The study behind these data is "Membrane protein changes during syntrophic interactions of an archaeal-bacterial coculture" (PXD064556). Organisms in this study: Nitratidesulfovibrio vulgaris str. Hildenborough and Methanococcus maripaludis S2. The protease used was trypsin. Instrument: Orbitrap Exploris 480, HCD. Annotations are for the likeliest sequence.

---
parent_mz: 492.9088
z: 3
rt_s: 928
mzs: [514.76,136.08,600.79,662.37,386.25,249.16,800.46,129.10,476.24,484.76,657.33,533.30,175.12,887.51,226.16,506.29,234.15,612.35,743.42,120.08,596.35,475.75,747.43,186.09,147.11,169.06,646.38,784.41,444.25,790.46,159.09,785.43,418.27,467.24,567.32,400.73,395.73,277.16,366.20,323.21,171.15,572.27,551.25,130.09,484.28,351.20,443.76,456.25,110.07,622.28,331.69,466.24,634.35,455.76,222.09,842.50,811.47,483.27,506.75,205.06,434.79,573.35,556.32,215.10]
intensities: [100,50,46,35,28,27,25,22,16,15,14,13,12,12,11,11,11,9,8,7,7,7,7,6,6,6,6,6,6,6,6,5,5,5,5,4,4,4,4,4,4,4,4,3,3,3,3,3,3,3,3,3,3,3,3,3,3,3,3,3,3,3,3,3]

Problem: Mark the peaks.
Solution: 175.12 [y1]; 366.20 [y6++]; 514.76 [y9++]; 572.27 [y10++]; 600.79 [y11++]; 657.33 [y12++]; 277.16 [b2]; 249.16 [a2]; 136.08 [immonium Y]

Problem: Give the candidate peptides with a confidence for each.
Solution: YLGDPAEAEERAR
Conf.: very high, 99%